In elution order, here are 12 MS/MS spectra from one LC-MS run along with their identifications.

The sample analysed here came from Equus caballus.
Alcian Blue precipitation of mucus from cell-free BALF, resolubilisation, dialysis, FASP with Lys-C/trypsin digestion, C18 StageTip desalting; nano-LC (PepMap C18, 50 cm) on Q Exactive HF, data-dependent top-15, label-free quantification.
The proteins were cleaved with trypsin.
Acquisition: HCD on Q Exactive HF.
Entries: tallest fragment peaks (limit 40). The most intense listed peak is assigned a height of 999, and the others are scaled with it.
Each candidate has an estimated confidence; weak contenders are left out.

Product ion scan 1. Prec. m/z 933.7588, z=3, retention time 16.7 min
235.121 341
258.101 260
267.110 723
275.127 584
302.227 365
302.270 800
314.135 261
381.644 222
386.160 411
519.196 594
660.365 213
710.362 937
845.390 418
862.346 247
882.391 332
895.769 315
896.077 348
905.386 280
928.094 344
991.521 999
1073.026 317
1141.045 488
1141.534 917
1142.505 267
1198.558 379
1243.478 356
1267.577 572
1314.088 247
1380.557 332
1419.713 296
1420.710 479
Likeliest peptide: HEHN(deam)HSFSEHHPHGHPPHGPPPHR
Chance of being right: 0.85
Modifications: deamidation on N4
Elemental formula: C123H163N45O33
Calculated monoisotopic mass: 2798.2460 Da
Protein: Histidine-rich glycoprotein (hrg, A0A915VF08)
Precursor neutral mass: 2798.255 Da
Peak assignments: [(235.121, "int HP"), (267.110, "b2"), (275.127, "int HH"), (386.160, "b3-H2O"), (519.196, "b4"), (660.365, "y6"), (710.362, "y13++"), (928.094, "precursor-NH3+++"), (991.521, "y9"), (1141.045, "y20++"), (1198.558, "y21++"), (1243.478, "b10"), (1380.557, "b11"), (1419.713, "y13"), (1420.710, "y13 iso1")]

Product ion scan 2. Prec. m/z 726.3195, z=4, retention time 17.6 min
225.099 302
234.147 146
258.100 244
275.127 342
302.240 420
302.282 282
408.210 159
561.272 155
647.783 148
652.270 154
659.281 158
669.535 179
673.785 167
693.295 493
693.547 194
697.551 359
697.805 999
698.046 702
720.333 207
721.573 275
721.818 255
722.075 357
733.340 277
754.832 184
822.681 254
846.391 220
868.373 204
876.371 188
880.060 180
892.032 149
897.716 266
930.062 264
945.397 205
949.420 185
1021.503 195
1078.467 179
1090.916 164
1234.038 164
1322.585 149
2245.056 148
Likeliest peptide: LPSHSFEVDHEDADKDEDTTSHSSSK selected as M+2
Chance of being right: 0.90
Modifications: none
Elemental formula: C119H178N34O51
Calculated monoisotopic mass: 2899.2380 Da
Protein: Dedicator of cytokinesis 10 (DOCK10, F7DV35)
Precursor neutral mass: 2901.249 Da (M+2 peak)
Peak assignments: [(234.147, "y2"), (408.210, "y4"), (697.551, "y25++++"), (697.805, "y25++++ iso1"), (721.573, "precursor-NH3++++"), (721.818, "precursor-NH3++++ iso1"), (722.075, "precursor-NH3++++ iso2"), (733.340, "y7"), (822.681, "y22+++"), (868.373, "y23+++"), (876.371, "y16++"), (949.420, "y9"), (1078.467, "y10")]

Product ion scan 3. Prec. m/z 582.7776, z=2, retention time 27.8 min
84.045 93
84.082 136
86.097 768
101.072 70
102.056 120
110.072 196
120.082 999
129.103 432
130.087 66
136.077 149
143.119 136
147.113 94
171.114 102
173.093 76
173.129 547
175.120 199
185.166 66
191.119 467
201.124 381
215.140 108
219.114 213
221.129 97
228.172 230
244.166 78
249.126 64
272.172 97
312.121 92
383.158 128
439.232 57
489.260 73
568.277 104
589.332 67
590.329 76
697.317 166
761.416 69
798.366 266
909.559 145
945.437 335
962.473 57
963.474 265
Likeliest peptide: AFFTEEYTR selected as M+1
Chance of being right: 0.99
Modifications: none
Elemental formula: C54H74N12O17
Calculated monoisotopic mass: 1162.5295 Da
Protein: Dedicator of cytokinesis 2 (DOCK2, F7B7Q0)
Precursor neutral mass: 1163.541 Da (M+1 peak)
Peak assignments: [(84.045, "imm E-H2O"), (102.056, "imm E"), (120.082, "imm F"), (136.077, "imm Y"), (175.120, "y1"), (191.119, "a2"), (219.114, "b2"), (439.232, "y3"), (568.277, "y4"), (697.317, "y5"), (798.366, "y6"), (945.437, "y7")]

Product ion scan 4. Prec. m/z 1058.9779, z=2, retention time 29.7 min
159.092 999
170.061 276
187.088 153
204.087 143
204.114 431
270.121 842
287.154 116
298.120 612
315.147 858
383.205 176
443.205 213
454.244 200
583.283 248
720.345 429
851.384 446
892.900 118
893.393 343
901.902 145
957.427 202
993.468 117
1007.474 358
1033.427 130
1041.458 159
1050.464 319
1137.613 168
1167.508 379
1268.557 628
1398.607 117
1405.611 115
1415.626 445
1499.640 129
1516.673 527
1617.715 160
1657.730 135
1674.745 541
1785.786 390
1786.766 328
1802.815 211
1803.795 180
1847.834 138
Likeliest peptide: WQQGTTFTC(cam)GVMHEALHN
Chance of being right: 0.99
Modifications: carbamidomethylation on C9
Elemental formula: C91H133N27O28S2
Calculated monoisotopic mass: 2115.9255 Da
Protein: Immunoglobulin gamma 1 heavy chain constant region (IGHC1, Q95M34)
Precursor neutral mass: 2115.941 Da
Peak assignments: [(159.092, "imm W"), (270.121, "y2"), (287.154, "a2"), (298.120, "b2-NH3"), (315.147, "b2"), (383.205, "y3"), (443.205, "b3"), (454.244, "y4"), (583.283, "y5"), (720.345, "y6"), (851.384, "y7"), (892.900, "y16-H2O++"), (893.393, "y16-NH3++"), (901.902, "y16++"), (957.427, "y17-NH3++"), (1007.474, "y9"), (1050.464, "precursor-NH3++"), (1268.557, "y11"), (1398.607, "y12-NH3"), (1415.626, "y12"), (1499.640, "y13-NH3"), (1516.673, "y13"), (1617.715, "y14"), (1657.730, "y15-NH3"), (1674.745, "y15"), (1785.786, "y16-NH3"), (1802.815, "y16"), (1847.834, "b16")]

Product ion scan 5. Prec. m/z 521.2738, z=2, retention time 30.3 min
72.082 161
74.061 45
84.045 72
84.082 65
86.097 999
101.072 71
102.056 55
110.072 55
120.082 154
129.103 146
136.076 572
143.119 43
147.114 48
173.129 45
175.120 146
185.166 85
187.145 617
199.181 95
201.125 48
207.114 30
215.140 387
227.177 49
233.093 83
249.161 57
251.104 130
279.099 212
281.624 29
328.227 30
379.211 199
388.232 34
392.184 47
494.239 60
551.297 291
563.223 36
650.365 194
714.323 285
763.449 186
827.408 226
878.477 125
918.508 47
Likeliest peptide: YDLVYNVR
Chance of being right: 0.99
Modifications: none
Elemental formula: C48H72N12O14
Calculated monoisotopic mass: 1040.5291 Da
Protein: Fc gamma binding protein (FCGBP, A0A3Q2I7S8)
Precursor neutral mass: 1040.533 Da
Peak assignments: [(72.082, "imm V"), (86.097, "imm L/I"), (136.076, "imm Y"), (175.120, "y1"), (251.104, "a2"), (279.099, "b2"), (388.232, "y3"), (392.184, "b3"), (551.297, "y4"), (650.365, "y5"), (763.449, "y6"), (878.477, "y7")]

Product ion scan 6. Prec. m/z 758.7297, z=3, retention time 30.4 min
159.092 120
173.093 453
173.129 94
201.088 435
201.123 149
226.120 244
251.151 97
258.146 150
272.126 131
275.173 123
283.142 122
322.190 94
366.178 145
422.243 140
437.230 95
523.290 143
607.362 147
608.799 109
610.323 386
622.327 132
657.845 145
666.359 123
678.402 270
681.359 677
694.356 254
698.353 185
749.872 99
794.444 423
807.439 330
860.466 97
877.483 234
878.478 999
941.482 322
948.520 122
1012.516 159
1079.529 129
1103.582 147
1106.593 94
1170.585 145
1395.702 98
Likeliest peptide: AEATALHLAPQGTAM(ox)IASTFQK selected as M+1
Chance of being right: 0.99
Modifications: oxidation on M15
Elemental formula: C99H161N27O32S
Calculated monoisotopic mass: 2272.1522 Da
Precursor neutral mass: 2273.167 Da (M+1 peak)
Peak assignments: [(173.093, "a2"), (201.088, "b2"), (226.120, "int PQ"), (251.151, "int LH"), (258.146, "y2-NH3"), (272.126, "b3"), (275.173, "y2"), (283.142, "int PQG"), (322.190, "int ALH"), (422.243, "y3"), (523.290, "y4"), (610.323, "y5"), (622.327, "b13-H2O++"), (657.845, "b14-H2O++"), (666.359, "a7"), (681.359, "y6"), (694.356, "b7"), (698.353, "y13++"), (794.444, "y7"), (807.439, "b8"), (860.466, "b9-H2O"), (877.483, "y8-CH4SO"), (878.478, "b9"), (941.482, "y8"), (948.520, "y9-CH4SO"), (1012.516, "y9"), (1103.582, "b11"), (1106.593, "y11-CH4SO"), (1170.585, "y11"), (1395.702, "y13")]

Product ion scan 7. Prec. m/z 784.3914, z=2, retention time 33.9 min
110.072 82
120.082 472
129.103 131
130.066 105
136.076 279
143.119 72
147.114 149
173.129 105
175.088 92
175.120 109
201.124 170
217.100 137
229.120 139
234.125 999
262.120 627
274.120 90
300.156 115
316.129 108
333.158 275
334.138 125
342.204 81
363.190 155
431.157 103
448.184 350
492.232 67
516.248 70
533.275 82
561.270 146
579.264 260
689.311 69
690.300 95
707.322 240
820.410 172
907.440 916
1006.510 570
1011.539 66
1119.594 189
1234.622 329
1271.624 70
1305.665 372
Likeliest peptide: NFADLVSIQSESEK selected as M+1
Chance of being right: 0.99
Modifications: none
Elemental formula: C67H107N17O26
Calculated monoisotopic mass: 1565.7573 Da
Protein: Macrophage mannose receptor 1 (MRC1, A0A3Q2KUR5)
Precursor neutral mass: 1566.768 Da (M+1 peak)
Peak assignments: [(120.082, "imm F"), (129.103, "y1-H2O"), (147.114, "y1"), (173.129, "int SI-CO"), (201.124, "int SI"), (229.120, "int DL"), (234.125, "a2"), (262.120, "b2"), (300.156, "int ADL"), (316.129, "b3-NH3"), (333.158, "b3"), (363.190, "y3"), (431.157, "b4-NH3"), (448.184, "b4"), (492.232, "y4"), (533.275, "a5"), (561.270, "b5"), (579.264, "y5"), (689.311, "y6-H2O"), (690.300, "y6-NH3"), (707.322, "y6"), (820.410, "y7"), (907.440, "y8"), (1006.510, "y9"), (1119.594, "y10"), (1234.622, "y11"), (1305.665, "y12")]

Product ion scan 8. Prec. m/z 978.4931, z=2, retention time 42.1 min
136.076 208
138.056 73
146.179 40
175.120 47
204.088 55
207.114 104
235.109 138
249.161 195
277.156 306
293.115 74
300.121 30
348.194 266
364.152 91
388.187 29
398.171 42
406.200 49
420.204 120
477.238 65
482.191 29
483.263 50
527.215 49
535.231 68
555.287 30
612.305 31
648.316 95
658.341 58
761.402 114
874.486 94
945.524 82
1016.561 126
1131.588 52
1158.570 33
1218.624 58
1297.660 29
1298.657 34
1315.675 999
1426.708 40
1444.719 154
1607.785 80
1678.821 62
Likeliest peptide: LYAYEPSDAALLLDNMR selected as M+1
Chance of being right: 0.99
Modifications: none
Elemental formula: C87H135N21O28S
Calculated monoisotopic mass: 1953.9506 Da
Protein: Anterior gradient 2, protein disulphide isomerase family member (AGR2, F6ZUT4)
Precursor neutral mass: 1954.972 Da (M+1 peak)
Peak assignments: [(136.076, "imm Y"), (175.120, "y1"), (207.114, "int YA-CO"), (235.109, "int YA"), (249.161, "a2"), (277.156, "b2"), (293.115, "int YE"), (300.121, "int PSD"), (348.194, "b3"), (364.152, "int AYE"), (398.171, "int YAY"), (420.204, "y3"), (527.215, "int YAYE"), (535.231, "y4"), (648.316, "y5"), (658.341, "y12++"), (761.402, "y6"), (874.486, "y7"), (945.524, "y8"), (1016.561, "y9"), (1131.588, "y10"), (1218.624, "y11"), (1297.660, "y12-H2O"), (1298.657, "y12-NH3"), (1315.675, "y12"), (1426.708, "y13-H2O"), (1444.719, "y13"), (1607.785, "y14"), (1678.821, "y15")]

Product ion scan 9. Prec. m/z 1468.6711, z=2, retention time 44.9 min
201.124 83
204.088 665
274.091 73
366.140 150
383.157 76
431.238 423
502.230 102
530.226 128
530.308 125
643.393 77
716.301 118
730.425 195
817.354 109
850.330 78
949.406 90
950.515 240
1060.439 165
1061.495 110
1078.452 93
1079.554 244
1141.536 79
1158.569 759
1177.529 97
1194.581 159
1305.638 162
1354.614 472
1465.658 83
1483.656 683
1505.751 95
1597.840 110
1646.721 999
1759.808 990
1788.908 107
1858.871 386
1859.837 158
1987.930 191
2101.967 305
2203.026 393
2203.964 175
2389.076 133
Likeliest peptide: EVN(deam)GFWTNEVLYEC(cam)DEGYSLVGQAR
Chance of being right: 0.95
Modifications: deamidation on N3 and carbamidomethylation on C14
Elemental formula: C129H186N32O45S
Calculated monoisotopic mass: 2935.2971 Da
Protein: Complement component 4 binding protein alpha (C4BPA, A0A3Q2HVB6)
Precursor neutral mass: 2935.328 Da
Peak assignments: [(201.124, "a2"), (383.157, "b4-H2O"), (431.238, "y4"), (530.226, "b5-H2O"), (530.308, "y5"), (643.393, "y6"), (716.301, "b6-H2O"), (730.425, "y7"), (817.354, "b7-H2O"), (949.406, "b8"), (950.515, "y9"), (1060.439, "b9-H2O"), (1078.452, "b9"), (1079.554, "y10"), (1177.529, "b10"), (1194.581, "y11"), (1354.614, "y12"), (1465.658, "y13-H2O"), (1483.656, "y13"), (1646.721, "y14"), (1759.808, "y15"), (1858.871, "y16"), (1987.930, "y17"), (2101.967, "y18"), (2203.026, "y19"), (2389.076, "y20")]

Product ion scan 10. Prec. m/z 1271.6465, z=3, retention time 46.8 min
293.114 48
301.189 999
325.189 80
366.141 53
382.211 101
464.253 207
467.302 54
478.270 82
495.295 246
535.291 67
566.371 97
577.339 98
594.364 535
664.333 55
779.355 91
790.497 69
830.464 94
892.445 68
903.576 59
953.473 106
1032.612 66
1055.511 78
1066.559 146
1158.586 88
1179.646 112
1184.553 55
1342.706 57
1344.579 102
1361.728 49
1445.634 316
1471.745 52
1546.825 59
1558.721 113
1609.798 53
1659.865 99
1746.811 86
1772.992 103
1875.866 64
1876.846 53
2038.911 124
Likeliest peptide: NPLGLVPVLENSQGQLIYESTITC(cam)EYLDEAYPGK selected as M+2
Chance of being right: 0.99
Modifications: carbamidomethylation on C24
Elemental formula: C170H264N40O57S
Calculated monoisotopic mass: 3809.8710 Da
Protein: Glutathione S-transferase omega (GSTO1, A0A5F5PNA8)
Precursor neutral mass: 3811.918 Da (M+2 peak)
Peak assignments: [(293.114, "int YE"), (301.189, "y3"), (325.189, "b3"), (382.211, "b4"), (464.253, "y4"), (467.302, "a5"), (478.270, "b5-NH3"), (495.295, "b5"), (535.291, "y5"), (566.371, "a6"), (577.339, "b6-NH3"), (594.364, "b6"), (664.333, "y6"), (779.355, "y7"), (790.497, "b8"), (892.445, "y8"), (903.576, "b9"), (1032.612, "b10"), (1055.511, "y9"), (1184.553, "y10"), (1344.579, "y11"), (1445.634, "y12"), (1546.825, "b15"), (1558.721, "y13"), (1746.811, "y15"), (1772.992, "b17"), (1875.866, "y16"), (2038.911, "y17")]

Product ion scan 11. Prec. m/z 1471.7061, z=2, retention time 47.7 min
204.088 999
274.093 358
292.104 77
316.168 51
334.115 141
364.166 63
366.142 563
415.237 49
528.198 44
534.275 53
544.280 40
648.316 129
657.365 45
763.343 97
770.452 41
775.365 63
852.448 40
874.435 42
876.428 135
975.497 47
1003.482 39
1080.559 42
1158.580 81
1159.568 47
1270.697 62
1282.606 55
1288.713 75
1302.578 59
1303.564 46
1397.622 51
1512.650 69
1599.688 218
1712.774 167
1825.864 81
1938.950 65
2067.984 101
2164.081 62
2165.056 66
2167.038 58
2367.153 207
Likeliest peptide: VADSSPFAVELLLSDDC(cam)FVLDNGLC(cam)GK selected as M+1
Chance of being right: 0.99
Modifications: carbamidomethylation on C17 and carbamidomethylation on C25
Elemental formula: C128H201N31O44S2
Calculated monoisotopic mass: 2940.3885 Da
Protein: Macrophage-capping protein (CAPG, A0A3Q2H7R9)
Precursor neutral mass: 2941.398 Da (M+1 peak)
Peak assignments: [(316.168, "int PFA"), (364.166, "y3"), (415.237, "int PFAV"), (534.275, "y5"), (544.280, "int PFAVE"), (648.316, "y6"), (657.365, "int PFAVEL"), (763.343, "y7"), (775.365, "b8"), (874.435, "b9"), (876.428, "y8"), (975.497, "y9"), (1003.482, "b10"), (1282.606, "y11"), (1397.622, "y12"), (1512.650, "y13"), (1599.688, "y14"), (1712.774, "y15"), (1825.864, "y16"), (1938.950, "y17"), (2067.984, "y18"), (2167.038, "y19"), (2367.153, "y21-H2O")]

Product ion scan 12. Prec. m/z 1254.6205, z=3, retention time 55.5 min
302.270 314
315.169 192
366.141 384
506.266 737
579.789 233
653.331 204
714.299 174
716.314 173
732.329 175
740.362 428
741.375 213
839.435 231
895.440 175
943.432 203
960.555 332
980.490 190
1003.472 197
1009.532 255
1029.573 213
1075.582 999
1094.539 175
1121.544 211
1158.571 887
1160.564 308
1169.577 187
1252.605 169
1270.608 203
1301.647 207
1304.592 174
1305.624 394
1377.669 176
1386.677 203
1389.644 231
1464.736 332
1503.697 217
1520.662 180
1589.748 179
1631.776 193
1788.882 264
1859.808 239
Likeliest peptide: RETVLTFIDPEGSEVDIVEENDYTGIVSFPDFK selected as M+1
Chance of being right: 0.85
Modifications: none
Elemental formula: C169H254N38O59
Calculated monoisotopic mass: 3759.8043 Da
Protein: Complement C5 (C5, A0A9L0RMF3)
Precursor neutral mass: 3760.840 Da (M+1 peak)
Peak assignments: [(506.266, "y4"), (653.331, "y5"), (740.362, "y6"), (839.435, "y7"), (960.555, "b8"), (1009.532, "y9"), (1075.582, "b9"), (1121.544, "b20-NH3++"), (1158.571, "y20++"), (1631.776, "y14"), (1788.882, "b16")]